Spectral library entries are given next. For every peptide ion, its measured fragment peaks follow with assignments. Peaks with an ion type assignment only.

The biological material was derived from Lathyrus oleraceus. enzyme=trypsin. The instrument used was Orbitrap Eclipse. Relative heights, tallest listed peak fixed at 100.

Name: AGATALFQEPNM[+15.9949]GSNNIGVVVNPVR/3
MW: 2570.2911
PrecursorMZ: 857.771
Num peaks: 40
120.080 4 imm(F)
155.081 2 int(AT-H2O)
173.092 2 int(AT)
175.118 5 y1
200.102 1 b3
212.102 3 int(PN)
229.093 1 int(NN)
230.113 2 int(GAT)
258.108 2 int(QE)
276.134 2 int(FQ)
283.140 7 b4-H2O
301.150 5 b4
344.192 2 a5
354.176 8 b5-H2O
354.216 3 y3-NH3
359.138 2 int(PNM[+15.9949])
371.240 10 y3
372.187 9 b5
405.176 2 int(FQE)
467.262 9 b6-H2O
468.259 4 y4-NH3
584.352 17 y5
604.350 2 a7
614.328 5 b7-H2O
617.236 2 int(PNM[+15.9949]GSN)
632.339 5 b7
683.420 29 y6
742.385 2 b8-H2O
760.400 4 b8
782.489 10 y7
809.936 3 y16-CH4SO++
833.425 5 y16-NH3++
839.510 100 y8
841.935 7 y16++
871.430 3 b9-H2O
889.441 10 b9
952.595 11 y9
1066.641 6 y10
1180.670 5 y11
1324.729 5 y13
Estimated confidence: 99%

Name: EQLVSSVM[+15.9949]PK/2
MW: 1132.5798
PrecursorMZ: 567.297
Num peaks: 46
84.044 8 imm(E-H2O)
84.080 5 imm(K-NH3)
86.096 13 imm(L/I)
102.055 6 a1
129.102 12 y1-H2O
130.086 3 y1-NH3
147.113 8 y1
185.164 8 int(LV-CO)
187.107 2 int(VS)
213.159 2 int(LV)
226.155 14 y2-H2O
230.114 3 a2
240.098 49 b2-H2O
241.081 7 b2-NH3
242.149 2 int(QL)
244.165 100 y2
256.129 5 int(VSS-H2O)
258.108 32 b2
274.139 2 int(VSS)
282.180 2 int(LVS-H2O)
300.192 2 int(LVS)
327.203 7 y3-CH4SO
341.219 2 int(QLV)
353.182 44 b3-H2O
354.166 3 b3-NH3
371.192 13 b3
391.201 14 y3
421.175 9 int(SSVM[+15.9949])
452.249 4 b4-H2O
490.267 7 y4
493.770 3 y9-H2O++
513.303 6 y5-CH4SO
539.283 2 b5-H2O
557.294 3 b5
558.286 4 prec-H2O++
577.301 17 y5
600.334 38 y6-CH4SO
646.323 3 y6-H2O
664.333 95 y6
699.402 20 y7-CH4SO
743.386 8 b7
745.386 2 y7-H2O
763.401 47 y7
812.487 19 y8-CH4SO
876.484 36 y8
987.509 2 y9-NH3
Estimated confidence: 99%

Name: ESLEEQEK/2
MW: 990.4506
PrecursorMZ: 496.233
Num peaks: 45
84.044 20 imm(E-H2O)
84.081 6 imm(K-NH3)
86.096 75 imm(L/I)
101.071 2 imm(Q)
102.055 19 a1
129.102 11 y1-H2O
130.086 9 y1-NH3
147.113 16 y1
173.129 14 int(SL-CO)
189.087 13 a2
199.071 17 b2-H2O
201.123 4 int(SL)
215.139 8 int(LE-CO)
217.082 7 b2
240.098 8 int(EQ-H2O)
241.082 9 int(EE-H2O)
243.134 17 int(LE)
258.109 10 int(EQ)
258.145 15 y2-H2O
259.093 5 int(EE)
276.156 18 y2
312.156 8 b3-H2O
322.649 1 y5-H2O++
330.166 2 b3
354.166 2 int(LEE-H2O)
372.177 3 int(LEE)
379.191 5 y6-H2O++
386.204 14 y3-H2O
387.189 20 y3-NH3
404.215 16 y3
422.707 1 y7-H2O++
441.199 5 b4-H2O
459.210 1 b4
500.236 2 int(LEEQ)
515.247 32 y4-H2O
533.257 67 y4
570.243 2 b5-H2O
644.290 49 y5-H2O
645.277 4 y5-NH3
662.300 100 y5
757.373 2 y6-H2O
758.358 1 y6-NH3
775.384 35 y6
844.405 2 y7-H2O
862.415 12 y7
Estimated confidence: 99%

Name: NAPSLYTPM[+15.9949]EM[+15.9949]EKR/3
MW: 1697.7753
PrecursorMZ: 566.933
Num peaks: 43
136.076 23 imm(Y)
158.092 75 a2
175.119 30 y1
186.088 17 b2
266.115 7 b3-NH3
280.166 36 int(PSL-H2O)
283.141 7 b3
298.176 27 int(PSL)
303.215 21 y2
364.188 10 int(SLY)
432.257 6 y3
444.717 50 y7-CH4SO++
461.240 16 int(PSLY)
465.235 8 int(SLYT)
476.716 89 y7++
495.241 32 y8-CH4SO++
505.240 68 y12+++
515.294 6 y4-CH4SO
518.237 10 y8-H2O++
527.240 44 y8++
562.288 16 int(PSLYT)
576.773 22 y9-CH4SO++
579.293 9 y4
599.765 12 y9-H2O++
608.773 38 y9++
633.314 23 y10-CH4SO++
644.336 10 y5-CH4SO
656.307 11 y10-H2O++
665.314 29 y10++
676.831 34 y11-CH4SO++
699.829 12 y11-H2O++
708.336 17 y5
708.831 57 y11++
725.357 43 y12-CH4SO++
748.348 10 y12-H2O++
757.357 48 y12++
791.373 9 y6-CH4SO
888.424 93 y7-CH4SO
952.423 100 y7
989.472 32 y8-CH4SO
1053.469 34 y8
1152.535 26 y9-CH4SO
1216.534 24 y9
Estimated confidence: 99%

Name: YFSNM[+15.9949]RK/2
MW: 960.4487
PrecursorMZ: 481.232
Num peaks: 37
84.080 4 imm(K-NH3)
120.080 35 imm(F)
129.102 5 y1-H2O
130.086 1 y1-NH3
136.075 100 imm(Y)
147.112 2 y1
207.112 2 int(FS-CO)
235.108 1 int(FS)
282.650 1 y4++
283.144 78 a2
294.167 5 y5-CH4SO++
303.214 1 y2
311.139 10 b2
317.160 2 y5-H2O++
326.166 13 y5++
367.701 12 y6-CH4SO++
386.251 2 y3-CH4SO
390.695 3 y6-H2O++
391.187 1 y6-NH3++
398.171 2 b3
399.700 28 y6++
449.233 18 prec-CH4SO++
450.250 3 y3
472.228 4 prec-H2O++
472.720 2 prec-NH3++
500.295 7 y4-CH4SO
505.220 2 int(SNM[+15.9949]R)
547.265 1 y4-NH3
564.293 8 y4
587.326 67 y5-CH4SO
633.315 4 y5-H2O
634.298 5 y5-NH3
651.325 66 y5
734.393 20 y6-CH4SO
780.382 2 y6-H2O
781.367 2 y6-NH3
798.393 17 y6
Estimated confidence: 99%

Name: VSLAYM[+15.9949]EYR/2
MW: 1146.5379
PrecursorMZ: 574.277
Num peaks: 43
84.044 3 imm(E-H2O)
86.096 33 imm(L/I)
136.075 11 imm(Y)
157.133 10 int(LA-CO)
158.092 1 y1-NH3
159.113 24 a2
169.097 5 b2-H2O
173.129 22 int(SL-CO)
175.119 12 y1
183.113 4 int(SL-H2O)
185.129 6 int(LA)
187.108 26 b2
201.123 11 int(SL)
207.113 6 int(AY-CO)
235.108 2 int(AY)
254.151 2 int(SLA-H2O)
272.161 10 int(SLA)
282.182 42 b3-H2O
300.192 4 b3
311.106 2 int(YM[+15.9949])
321.157 3 y2-NH3
338.183 21 y2
343.235 3 a4
357.167 4 y5-CH4SO++
371.229 5 b4
382.143 2 int(AYM[+15.9949])
389.167 19 y5++
392.685 2 y6-CH4SO++
424.686 7 y6++
435.224 2 int(SLAY)
467.226 12 y3
481.227 10 y7++
550.263 12 y4-CH4SO
614.261 33 y4
713.326 52 y5-CH4SO
777.325 82 y5
784.364 69 y6-CH4SO
848.361 100 y6
897.447 37 y7-CH4SO
961.445 33 y7
984.479 30 y8-CH4SO
1030.459 5 y8-H2O
1048.477 32 y8
Estimated confidence: 99%